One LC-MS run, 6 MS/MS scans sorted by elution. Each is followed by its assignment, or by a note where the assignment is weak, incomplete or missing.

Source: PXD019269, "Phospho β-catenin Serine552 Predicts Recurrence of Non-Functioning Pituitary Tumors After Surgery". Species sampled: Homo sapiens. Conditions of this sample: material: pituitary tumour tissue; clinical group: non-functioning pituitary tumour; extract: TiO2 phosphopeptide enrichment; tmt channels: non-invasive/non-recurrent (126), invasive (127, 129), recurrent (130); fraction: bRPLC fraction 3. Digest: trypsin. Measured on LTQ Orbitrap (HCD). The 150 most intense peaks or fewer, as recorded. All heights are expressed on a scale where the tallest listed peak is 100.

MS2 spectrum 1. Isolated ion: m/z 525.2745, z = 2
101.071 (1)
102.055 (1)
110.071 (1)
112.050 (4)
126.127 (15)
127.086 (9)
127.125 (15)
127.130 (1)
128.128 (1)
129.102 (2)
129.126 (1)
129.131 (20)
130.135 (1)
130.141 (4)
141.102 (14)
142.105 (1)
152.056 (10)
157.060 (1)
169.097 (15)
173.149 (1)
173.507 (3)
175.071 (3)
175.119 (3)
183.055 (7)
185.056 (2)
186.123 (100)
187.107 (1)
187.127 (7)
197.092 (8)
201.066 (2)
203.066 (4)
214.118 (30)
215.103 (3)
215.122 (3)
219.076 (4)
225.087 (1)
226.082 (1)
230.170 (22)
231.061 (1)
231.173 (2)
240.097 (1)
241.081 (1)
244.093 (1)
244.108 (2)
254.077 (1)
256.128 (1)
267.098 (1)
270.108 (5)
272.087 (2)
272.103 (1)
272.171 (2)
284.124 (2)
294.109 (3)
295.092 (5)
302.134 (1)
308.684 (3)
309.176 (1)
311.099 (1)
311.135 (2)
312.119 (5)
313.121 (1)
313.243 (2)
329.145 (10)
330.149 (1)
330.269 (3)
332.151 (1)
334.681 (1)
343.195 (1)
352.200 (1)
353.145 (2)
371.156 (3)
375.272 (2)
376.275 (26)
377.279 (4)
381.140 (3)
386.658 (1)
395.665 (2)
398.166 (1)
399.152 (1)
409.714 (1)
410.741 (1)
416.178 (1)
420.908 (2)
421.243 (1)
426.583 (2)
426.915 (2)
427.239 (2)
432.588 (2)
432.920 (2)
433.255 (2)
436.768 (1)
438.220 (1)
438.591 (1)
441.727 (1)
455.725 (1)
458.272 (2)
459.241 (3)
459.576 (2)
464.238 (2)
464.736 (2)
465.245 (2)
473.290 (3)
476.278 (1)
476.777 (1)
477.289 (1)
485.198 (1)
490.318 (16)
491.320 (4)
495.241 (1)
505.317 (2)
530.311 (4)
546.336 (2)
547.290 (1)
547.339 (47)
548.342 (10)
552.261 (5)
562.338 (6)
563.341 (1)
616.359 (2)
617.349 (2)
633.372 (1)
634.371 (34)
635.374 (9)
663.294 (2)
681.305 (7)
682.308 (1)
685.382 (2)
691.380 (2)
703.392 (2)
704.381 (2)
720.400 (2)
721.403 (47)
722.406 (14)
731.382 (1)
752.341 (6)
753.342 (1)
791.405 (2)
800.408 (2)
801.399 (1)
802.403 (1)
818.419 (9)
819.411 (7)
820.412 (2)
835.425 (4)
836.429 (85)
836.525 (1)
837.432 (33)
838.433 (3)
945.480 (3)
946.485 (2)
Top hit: NVDSSGNK[TMT6plex] [firm, 99%]
Modified residues: a TMT 6/10/11-plex tag on K8; Bond coverage: 6 of 7; Residues whose order the peaks leave open: N1-V2
Ion assignments: 186.123 [a2], 836.429 [y6], 721.403 [y5], 547.339 [y3], 634.371 [y4], 837.432 [y6+i], 214.118 [b2], 376.275 [y1], 230.170 [whole tag], 129.131 [reporter ion], 490.318 [y2], 126.127 [reporter ion], 127.125 [reporter ion], 722.406 [y5+i], 329.145 [b3], 548.342 [y3+i], 818.419 [y6-18], 635.374 [y4+i], 197.092 [b2-17], 819.411 [y6-17], 187.127 [a2+i], 312.119 [b3-17], 130.141 [reporter ion], 203.066 [int. DS], 530.311 [y3-17], 491.320 [y2+i], 377.279 [y1+i], 215.103 [int. VD], 838.433 [y6+2i], 175.071 [int. SS], 473.290 [y2-17], 215.122 [b2+i], 308.684 [y4-18^2], 703.392 [y5-18], 185.056 [int. DS-18], 704.381 [y5-17], 616.359 [y4-18], 231.173 [whole tag+i], 311.135 [b3-18], 284.124 [int. VDS-18], 820.412 [y6-17+i], 617.349 [y4-17], 127.130 [reporter ion], 352.200 [y5-18^2], 302.134 [int. VDS], 187.107 [int. VD-28], 157.060 [int. SS-18], 399.152 [b4-17], 130.135 [reporter ion], 398.166 [b4-18], 128.128 [reporter ion], 330.149 [b3+i], 416.178 [b4], 309.176 [y4-17^2], 485.198 [b5-18], 409.714 [y6-18^2], 313.121 [b3-17+i], 129.126 [reporter ion]

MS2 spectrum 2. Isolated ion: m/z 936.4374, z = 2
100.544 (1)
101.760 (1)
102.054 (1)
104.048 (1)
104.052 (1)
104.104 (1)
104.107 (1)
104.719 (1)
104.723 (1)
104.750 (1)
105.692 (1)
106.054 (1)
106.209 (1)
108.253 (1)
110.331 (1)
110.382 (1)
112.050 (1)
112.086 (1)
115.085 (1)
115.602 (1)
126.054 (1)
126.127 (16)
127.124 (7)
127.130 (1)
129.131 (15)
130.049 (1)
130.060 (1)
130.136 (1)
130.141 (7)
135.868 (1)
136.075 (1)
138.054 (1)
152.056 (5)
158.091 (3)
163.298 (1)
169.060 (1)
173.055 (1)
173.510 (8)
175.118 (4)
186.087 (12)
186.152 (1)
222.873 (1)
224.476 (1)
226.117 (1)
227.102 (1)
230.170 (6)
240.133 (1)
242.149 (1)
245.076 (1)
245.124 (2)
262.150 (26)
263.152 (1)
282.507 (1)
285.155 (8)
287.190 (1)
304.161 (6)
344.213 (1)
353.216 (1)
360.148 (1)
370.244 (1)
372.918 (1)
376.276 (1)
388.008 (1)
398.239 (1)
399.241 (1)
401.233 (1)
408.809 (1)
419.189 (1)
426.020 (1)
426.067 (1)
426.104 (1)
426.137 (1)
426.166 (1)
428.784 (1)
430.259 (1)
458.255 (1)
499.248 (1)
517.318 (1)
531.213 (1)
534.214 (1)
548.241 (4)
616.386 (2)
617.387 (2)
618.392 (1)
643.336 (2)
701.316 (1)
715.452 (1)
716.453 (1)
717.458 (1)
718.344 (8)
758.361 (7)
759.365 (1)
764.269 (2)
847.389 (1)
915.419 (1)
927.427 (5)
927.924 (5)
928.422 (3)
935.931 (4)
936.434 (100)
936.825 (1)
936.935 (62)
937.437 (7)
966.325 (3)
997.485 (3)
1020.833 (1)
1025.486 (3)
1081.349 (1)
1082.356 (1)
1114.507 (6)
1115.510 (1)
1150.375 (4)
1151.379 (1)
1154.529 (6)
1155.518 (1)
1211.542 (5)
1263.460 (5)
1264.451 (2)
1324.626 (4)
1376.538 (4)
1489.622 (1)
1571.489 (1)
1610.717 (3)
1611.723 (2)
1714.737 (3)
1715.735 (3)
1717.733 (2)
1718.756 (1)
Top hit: [TMT6plex]-GGGGGQDN[Ammonia-loss]GLEGLGNDSR [fair, 70%]
Ion assignments: 936.434 [precursor^2], 936.935 [precursor^2+i], 262.150 [y2], 126.127 [reporter ion], 129.131 [reporter ion], 186.087 [int. GQ], 718.344 [y7], 285.155 [int. LGN], 127.124 [reporter ion], 130.141 [reporter ion], 758.361 [b7], 937.437 [precursor^2+2i], 230.170 [whole tag], 1154.529 [b11], 1114.507 [y11], 927.924 [precursor-18^2+i], 927.427 [precursor-18^2], 1211.542 [b12], 175.118 [y1], 1324.626 [b13], 548.241 [y5], 1610.717 [b16], 1025.486 [b10], 928.422 [precursor-18^2+2i], 997.485 [a10], 158.091 [y1-17], 1611.723 [b16+i], 643.336 [b6], 245.124 [y2-17], 287.190 [b1], 344.213 [b2], 531.213 [y5-17], 1115.510 [y11+i], 458.255 [b4], 127.130 [reporter ion], 401.233 [b3], 701.316 [y7-17], 759.365 [b7+i], 847.389 [y8], 263.152 [y2+i], 102.054 [E immonium], 360.148 [y3-17], 430.259 [a4], 130.136 [reporter ion], 112.086 [R-17 immonium]

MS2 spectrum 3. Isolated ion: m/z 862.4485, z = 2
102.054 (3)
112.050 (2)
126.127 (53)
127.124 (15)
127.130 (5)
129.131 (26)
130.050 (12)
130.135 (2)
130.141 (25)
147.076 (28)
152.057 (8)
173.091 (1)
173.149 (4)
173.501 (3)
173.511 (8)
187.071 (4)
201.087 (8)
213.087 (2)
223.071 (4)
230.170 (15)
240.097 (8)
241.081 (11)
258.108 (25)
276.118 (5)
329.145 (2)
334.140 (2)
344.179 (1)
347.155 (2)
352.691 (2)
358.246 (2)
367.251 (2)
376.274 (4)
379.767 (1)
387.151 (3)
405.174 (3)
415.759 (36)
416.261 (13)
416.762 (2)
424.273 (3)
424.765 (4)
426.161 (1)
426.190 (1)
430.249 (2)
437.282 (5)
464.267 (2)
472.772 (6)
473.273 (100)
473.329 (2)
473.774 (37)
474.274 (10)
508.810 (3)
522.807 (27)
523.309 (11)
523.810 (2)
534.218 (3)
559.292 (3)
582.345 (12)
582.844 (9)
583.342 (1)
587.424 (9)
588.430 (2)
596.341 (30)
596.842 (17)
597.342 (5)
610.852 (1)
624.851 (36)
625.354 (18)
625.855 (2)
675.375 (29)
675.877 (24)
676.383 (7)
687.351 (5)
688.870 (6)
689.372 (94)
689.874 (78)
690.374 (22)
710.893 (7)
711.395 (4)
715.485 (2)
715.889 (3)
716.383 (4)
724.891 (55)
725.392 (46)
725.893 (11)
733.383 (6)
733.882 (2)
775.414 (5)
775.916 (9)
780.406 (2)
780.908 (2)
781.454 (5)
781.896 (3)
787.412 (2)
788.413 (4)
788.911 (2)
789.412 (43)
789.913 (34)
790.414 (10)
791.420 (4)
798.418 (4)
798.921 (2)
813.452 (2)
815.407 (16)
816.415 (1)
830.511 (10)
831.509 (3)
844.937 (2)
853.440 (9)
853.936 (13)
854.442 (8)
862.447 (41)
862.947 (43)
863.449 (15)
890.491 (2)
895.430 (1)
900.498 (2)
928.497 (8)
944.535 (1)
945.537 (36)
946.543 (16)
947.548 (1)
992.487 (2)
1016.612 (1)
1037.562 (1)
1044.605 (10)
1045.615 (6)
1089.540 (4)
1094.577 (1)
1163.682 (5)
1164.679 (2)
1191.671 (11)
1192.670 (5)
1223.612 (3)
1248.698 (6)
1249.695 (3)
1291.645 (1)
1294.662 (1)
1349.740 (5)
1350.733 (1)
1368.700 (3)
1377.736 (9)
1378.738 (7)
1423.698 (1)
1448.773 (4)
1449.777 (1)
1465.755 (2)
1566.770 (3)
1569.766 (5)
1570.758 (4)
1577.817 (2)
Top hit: [TMT6plex]-K[TMT6plex]QN[Deamidated]DVFGEAEQ [firm, 99%]
Modified residues: a TMT 6/10/11-plex tag on the N-terminus, a TMT 6/10/11-plex tag on K1 and deamidation on N3; Bond coverage: 10 of 10; Residues whose order the peaks leave open: none
Ion assignments: 689.372 [b8^2], 689.874 [b8^2+i], 724.891 [b9^2], 126.127 [reporter ion], 725.392 [b9^2+i], 789.412 [b10^2], 862.947 [precursor^2+i], 862.447 [precursor^2], 624.851 [b7^2], 945.537 [b4], 789.913 [b10^2+i], 596.341 [b6^2], 147.076 [y1], 522.807 [b5^2], 129.131 [reporter ion], 258.108 [y2-18], 130.141 [reporter ion], 690.374 [b8^2+2i], 625.354 [b7^2+i], 596.842 [b6^2+i], 946.543 [b4+i], 863.449 [precursor^2+2i], 230.170 [whole tag], 127.124 [reporter ion], 853.936 [precursor-17^2], 1191.671 [b6], 725.893 [b9^2+2i], 523.309 [b5^2+i], 790.414 [b10^2+2i], 1044.605 [b5], 830.511 [b3], 1377.736 [b8], 853.440 [precursor-18^2], 587.424 [b1], 201.087 [int. EA], 854.442 [precursor-17^2+i], 1378.738 [b8+i], 1248.698 [b7], 1045.615 [b5+i], 1163.682 [a6], 1192.670 [b6+i], 276.118 [y2], 1349.740 [a8], 127.130 [reporter ion], 597.342 [b6^2+2i], 187.071 [int. GE], 716.383 [b9-17^2], 1448.773 [b9], 831.509 [b3+i], 715.889 [b9-18^2], 1249.695 [b7+i], 387.151 [int. GEAE], 102.054 [E immonium], 405.174 [int. FGEA], 625.855 [b7^2+2i], 715.485 [b2], 334.140 [int. FGE], 329.145 [y3-18], 780.908 [b10-18^2+i], 780.406 [b10-18^2], 588.430 [b1+i], 347.155 [y3], 523.810 [b5^2+2i], 1164.679 [a6+i], 1577.817 [b10], 130.135 [reporter ion], 1350.733 [a8+i], 1016.612 [a5], 173.091 [int. EA-28], 1449.777 [b9+i], 947.548 [b4+2i]

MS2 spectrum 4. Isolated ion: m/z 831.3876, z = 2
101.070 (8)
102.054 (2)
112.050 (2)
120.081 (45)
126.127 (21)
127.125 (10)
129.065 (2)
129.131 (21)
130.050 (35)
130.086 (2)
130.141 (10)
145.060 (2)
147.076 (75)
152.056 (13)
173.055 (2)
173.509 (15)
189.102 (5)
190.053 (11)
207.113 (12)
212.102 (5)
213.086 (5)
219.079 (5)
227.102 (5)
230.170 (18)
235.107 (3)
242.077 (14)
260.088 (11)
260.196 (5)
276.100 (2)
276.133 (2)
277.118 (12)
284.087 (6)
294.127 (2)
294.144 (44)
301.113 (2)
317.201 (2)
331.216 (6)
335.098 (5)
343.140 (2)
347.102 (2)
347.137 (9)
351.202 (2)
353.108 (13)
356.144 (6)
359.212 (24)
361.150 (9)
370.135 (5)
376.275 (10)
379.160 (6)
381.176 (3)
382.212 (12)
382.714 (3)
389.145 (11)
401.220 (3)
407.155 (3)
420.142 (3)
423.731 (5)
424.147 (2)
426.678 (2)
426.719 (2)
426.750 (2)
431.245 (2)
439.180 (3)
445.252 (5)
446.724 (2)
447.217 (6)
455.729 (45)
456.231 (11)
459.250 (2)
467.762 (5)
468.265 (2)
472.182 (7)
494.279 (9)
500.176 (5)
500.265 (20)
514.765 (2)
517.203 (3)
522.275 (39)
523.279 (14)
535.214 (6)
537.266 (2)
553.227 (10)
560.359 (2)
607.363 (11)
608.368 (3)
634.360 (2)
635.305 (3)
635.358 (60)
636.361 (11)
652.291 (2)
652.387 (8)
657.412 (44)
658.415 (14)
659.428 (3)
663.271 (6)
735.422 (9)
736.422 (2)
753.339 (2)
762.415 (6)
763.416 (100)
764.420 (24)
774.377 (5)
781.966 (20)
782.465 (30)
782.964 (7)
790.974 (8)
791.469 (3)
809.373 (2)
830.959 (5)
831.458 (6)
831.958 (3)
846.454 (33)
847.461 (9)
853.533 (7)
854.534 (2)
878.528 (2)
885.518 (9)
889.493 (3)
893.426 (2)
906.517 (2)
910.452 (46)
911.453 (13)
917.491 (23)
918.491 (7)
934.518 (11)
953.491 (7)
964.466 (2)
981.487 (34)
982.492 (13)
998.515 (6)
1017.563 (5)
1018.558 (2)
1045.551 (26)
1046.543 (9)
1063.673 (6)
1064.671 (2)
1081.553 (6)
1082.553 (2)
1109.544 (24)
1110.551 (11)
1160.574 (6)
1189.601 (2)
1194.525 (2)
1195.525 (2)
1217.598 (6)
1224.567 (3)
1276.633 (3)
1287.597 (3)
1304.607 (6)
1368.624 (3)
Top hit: [TMT6plex]-EYLQM[Oxidation]AQN[Deamidated]GSFQ [firm, 98%]
Modified residues: a TMT 6/10/11-plex tag on the N-terminus, oxidation on M5 and deamidation on N8; Bond coverage: 11 of 11; Residues whose order the peaks leave open: none
Ion assignments: 763.416 [b4], 147.076 [y1], 635.358 [b3], 910.452 [b5], 120.081 [F immonium], 294.144 [y2], 522.275 [b2], 981.487 [b6], 846.454 [b5-64], 1045.551 [b7-64], 1109.544 [b7], 764.420 [b4+i], 359.212 [b1], 917.491 [b6-64], 129.131 [reporter ion], 126.127 [reporter ion], 230.170 [whole tag], 523.279 [b2+i], 242.077 [int. N[Deamidated]GS-18], 982.492 [b6+i], 911.453 [b5+i], 207.113 [int. SF-28], 277.118 [y2-17], 1110.551 [b7+i], 260.088 [int. N[Deamidated]GS], 636.361 [b3+i], 607.363 [a3], 127.125 [reporter ion], 130.141 [reporter ion], 553.227 [y5], 735.422 [a4], 494.279 [a2], 847.461 [b5-64+i], 347.137 [int. QM[Oxidation]A], 101.070 [Q immonium], 918.491 [b6-64+i], 953.491 [a6], 535.214 [y5-18], 1217.598 [b9-64], 331.216 [a1], 1081.553 [a7], 1160.574 [b8-64], 663.271 [y6-18], 219.079 [int. M[Oxidation]A], 407.155 [int. N[Deamidated]GSF], 381.176 [y3], 235.107 [int. SF], 608.368 [a3+i], 1224.567 [b8], 1368.624 [b10], 736.422 [a4+i], 301.113 [int. QN[Deamidated]G], 129.065 [y1-18], 276.133 [y2-18], 145.060 [int. GS], 893.426 [b5-17], 173.055 [int. N[Deamidated]G], 276.100 [int. QM[Oxidation]], 1082.553 [a7+i], 964.466 [b6-17], 102.054 [E immonium]

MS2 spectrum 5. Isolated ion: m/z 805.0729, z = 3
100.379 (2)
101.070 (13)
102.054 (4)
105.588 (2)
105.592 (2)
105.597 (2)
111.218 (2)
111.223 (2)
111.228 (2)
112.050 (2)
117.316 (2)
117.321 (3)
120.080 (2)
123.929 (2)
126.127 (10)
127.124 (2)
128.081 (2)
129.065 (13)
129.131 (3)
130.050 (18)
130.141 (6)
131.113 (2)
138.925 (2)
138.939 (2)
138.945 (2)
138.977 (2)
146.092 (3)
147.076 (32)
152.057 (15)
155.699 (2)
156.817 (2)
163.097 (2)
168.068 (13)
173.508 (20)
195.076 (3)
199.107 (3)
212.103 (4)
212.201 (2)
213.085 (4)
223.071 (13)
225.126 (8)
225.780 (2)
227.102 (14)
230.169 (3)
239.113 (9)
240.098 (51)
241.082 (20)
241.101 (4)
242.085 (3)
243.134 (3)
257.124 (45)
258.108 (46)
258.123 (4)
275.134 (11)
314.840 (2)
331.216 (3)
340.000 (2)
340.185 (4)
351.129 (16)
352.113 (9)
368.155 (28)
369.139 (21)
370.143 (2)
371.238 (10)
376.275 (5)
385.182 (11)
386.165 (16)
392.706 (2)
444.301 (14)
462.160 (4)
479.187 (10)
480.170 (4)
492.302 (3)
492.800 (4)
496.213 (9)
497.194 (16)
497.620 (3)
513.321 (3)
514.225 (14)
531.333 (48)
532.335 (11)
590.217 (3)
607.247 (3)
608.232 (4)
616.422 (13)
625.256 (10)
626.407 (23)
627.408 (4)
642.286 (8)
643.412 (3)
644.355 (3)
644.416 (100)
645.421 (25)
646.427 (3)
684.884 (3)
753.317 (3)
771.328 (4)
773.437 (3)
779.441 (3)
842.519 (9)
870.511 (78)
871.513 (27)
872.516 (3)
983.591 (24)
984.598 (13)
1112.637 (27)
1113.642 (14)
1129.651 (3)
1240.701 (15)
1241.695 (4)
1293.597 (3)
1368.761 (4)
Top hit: [TMT6plex]-TLSLPELEQQQEQQQEQQ [firm, 98%]
Modified residues: a TMT 6/10/11-plex tag on the N-terminus; Bond coverage: 11 of 17; Residues whose order the peaks leave open: P5-E6, Q11-E16
Ion assignments: 644.416 [b4], 870.511 [b6], 531.333 [b3], 258.108 [y2-17], 257.124 [y2-18], 147.076 [y1], 871.513 [b6+i], 1112.637 [b8], 645.421 [b4+i], 983.591 [b7], 626.407 [b4-18], 386.165 [y3-18], 1240.701 [b9], 514.225 [y4-18], 1113.642 [b8+i], 227.102 [int. PE], 444.301 [b2], 101.070 [Q immonium], 984.598 [b7+i], 129.065 [y1-18], 616.422 [a4], 532.335 [b3+i], 385.182 [int. QQQ], 275.134 [y2], 126.127 [reporter ion], 842.519 [a6], 642.286 [y5-18], 130.141 [reporter ion], 627.408 [b4-18+i], 1368.761 [b10], 102.054 [E immonium], 340.185 [int. LPE], 1241.695 [b9+i], 771.328 [y6-17], 243.134 [int. EL], 331.216 [b1], 199.107 [int. PE-28], 872.516 [b6+2i], 129.131 [reporter ion], 513.321 [b3-18], 646.427 [b4+2i], 230.169 [whole tag], 127.124 [reporter ion]

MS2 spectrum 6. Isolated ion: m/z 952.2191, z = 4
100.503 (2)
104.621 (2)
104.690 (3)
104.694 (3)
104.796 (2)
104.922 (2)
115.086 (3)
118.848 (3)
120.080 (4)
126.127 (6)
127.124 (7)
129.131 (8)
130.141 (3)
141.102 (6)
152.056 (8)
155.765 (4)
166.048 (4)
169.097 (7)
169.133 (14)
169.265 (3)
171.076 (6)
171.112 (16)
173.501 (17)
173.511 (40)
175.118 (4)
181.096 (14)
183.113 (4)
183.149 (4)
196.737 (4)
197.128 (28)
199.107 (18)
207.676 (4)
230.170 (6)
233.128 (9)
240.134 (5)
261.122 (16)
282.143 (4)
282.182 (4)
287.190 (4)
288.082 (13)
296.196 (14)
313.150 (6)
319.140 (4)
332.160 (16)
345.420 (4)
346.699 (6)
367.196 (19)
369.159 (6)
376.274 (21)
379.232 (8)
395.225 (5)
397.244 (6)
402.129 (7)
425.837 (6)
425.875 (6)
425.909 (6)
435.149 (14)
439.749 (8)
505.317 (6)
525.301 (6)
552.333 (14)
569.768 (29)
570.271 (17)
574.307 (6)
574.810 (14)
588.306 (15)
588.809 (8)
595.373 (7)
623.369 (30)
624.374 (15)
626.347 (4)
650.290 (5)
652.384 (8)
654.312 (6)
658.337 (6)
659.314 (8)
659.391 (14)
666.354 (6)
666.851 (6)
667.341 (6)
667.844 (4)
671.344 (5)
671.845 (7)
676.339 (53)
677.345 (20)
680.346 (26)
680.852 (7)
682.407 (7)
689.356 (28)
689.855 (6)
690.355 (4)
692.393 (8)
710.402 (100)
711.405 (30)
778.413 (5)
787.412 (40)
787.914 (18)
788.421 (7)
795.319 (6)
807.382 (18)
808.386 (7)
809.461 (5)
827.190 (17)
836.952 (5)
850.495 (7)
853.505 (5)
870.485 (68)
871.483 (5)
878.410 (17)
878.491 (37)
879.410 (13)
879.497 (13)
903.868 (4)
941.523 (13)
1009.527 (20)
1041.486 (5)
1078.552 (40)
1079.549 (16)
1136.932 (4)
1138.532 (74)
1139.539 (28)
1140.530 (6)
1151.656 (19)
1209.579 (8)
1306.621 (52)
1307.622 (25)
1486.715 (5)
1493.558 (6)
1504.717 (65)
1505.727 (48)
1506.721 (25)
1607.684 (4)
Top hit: [TMT6plex]-GPPAASPAMS[Phospho]PTTPVVTGATSLPTPAPYAMPEFQR as its M+1 isotope [good, 90%]
Modified residues: a TMT 6/10/11-plex tag on the N-terminus and phosphorylation on S10; Bond coverage: 15 of 34; Residues whose order the peaks leave open: P2-A4, P7-A8, S10-L22, P23-T24, P31-Q34
Ion assignments: 710.402 [b6], 1138.532 [y9], 1504.717 [y13], 676.339 [y5], 1306.621 [y11], 1505.727 [y13+i], 1078.552 [b10-98], 878.491 [b8], 711.405 [b6+i], 623.369 [b5], 569.768 [y9^2], 1139.539 [y9+i], 197.128 [int. PV], 1307.622 [y11+i], 1506.721 [y13+2i], 677.345 [y5+i], 1009.527 [b9], 367.196 [int. PTPA], 807.382 [y6], 199.107 [int. PT], 570.271 [y9^2+i], 878.410 [y7], 171.112 [int. PT-28], 1079.549 [b10-98+i], 261.122 [int. PY], 332.160 [int. APY], 624.374 [b5+i], 169.133 [int. PV-28], 296.196 [int. PVV], 181.096 [int. PT-18], 552.333 [b4], 879.410 [y7+i], 879.497 [b8+i], 233.128 [int. PY-28], 659.314 [y5-17], 692.393 [b6-18], 129.131 [reporter ion], 1209.579 [y10], 850.495 [a8], 808.386 [y6+i], 595.373 [a5], 127.124 [reporter ion], 169.097 [int. PA], 682.407 [a6], 525.301 [int. PVVTGA], 230.170 [whole tag], 397.244 [int. TPVV], 126.127 [reporter ion], 141.102 [int. PA-28], 1041.486 [y8], 240.134 [int. PAA], 1486.715 [y13-18], 287.190 [b1], 175.118 [y1], 120.080 [F immonium], 130.141 [reporter ion]